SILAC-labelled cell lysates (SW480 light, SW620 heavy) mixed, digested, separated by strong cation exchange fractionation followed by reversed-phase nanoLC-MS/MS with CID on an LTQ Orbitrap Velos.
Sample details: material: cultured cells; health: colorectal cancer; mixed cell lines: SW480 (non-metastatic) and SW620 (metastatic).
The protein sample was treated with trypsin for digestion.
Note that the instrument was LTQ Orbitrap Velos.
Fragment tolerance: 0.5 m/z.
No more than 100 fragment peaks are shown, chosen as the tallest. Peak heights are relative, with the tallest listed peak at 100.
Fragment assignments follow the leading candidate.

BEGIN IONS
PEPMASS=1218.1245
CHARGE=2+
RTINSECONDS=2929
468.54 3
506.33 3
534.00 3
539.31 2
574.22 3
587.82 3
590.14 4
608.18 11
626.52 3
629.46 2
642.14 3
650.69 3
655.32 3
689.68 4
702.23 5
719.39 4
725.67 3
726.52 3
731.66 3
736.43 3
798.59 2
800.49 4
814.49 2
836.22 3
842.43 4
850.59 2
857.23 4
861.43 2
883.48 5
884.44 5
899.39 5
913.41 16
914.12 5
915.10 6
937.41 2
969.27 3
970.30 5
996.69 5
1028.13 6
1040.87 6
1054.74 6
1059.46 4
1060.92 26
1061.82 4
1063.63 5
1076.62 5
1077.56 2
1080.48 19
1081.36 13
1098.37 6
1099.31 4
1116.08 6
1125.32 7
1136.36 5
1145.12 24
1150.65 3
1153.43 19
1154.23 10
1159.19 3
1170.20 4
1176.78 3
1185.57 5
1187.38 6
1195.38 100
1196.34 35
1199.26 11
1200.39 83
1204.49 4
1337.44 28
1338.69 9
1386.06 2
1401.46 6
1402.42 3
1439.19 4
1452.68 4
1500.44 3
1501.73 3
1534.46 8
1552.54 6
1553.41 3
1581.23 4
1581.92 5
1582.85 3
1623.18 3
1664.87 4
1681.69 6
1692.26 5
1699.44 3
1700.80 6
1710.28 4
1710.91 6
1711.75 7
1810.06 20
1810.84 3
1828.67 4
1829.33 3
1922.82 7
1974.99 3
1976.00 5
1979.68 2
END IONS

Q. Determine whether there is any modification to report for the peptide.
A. Negative.

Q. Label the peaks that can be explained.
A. 736.43 -> y6, 883.48 -> y7, 1337.44 -> y11, 1452.68 -> y12, 1922.82 -> y16, 1060.92 -> y18++, 1153.43 -> y20++, 1098.37 -> b10, 1552.54 -> b14, 590.14 -> y5-H2O, 1204.49 -> y10-H2O, 836.22 -> b8-H2O, 1080.48 -> b10-H2O, 1195.38 -> b11-H2O, 1681.69 -> b15-H2O, 608.18 -> y5 or b6-H2O, 1810.06 -> y15 or b16-H2O, 1099.31 -> b10 13C, 1196.34 -> b11-H2O 13C, 1553.41 -> b14 13C

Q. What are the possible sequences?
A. EGKPTIVEEDDPELFKQAVYK
Estimated confidence: very high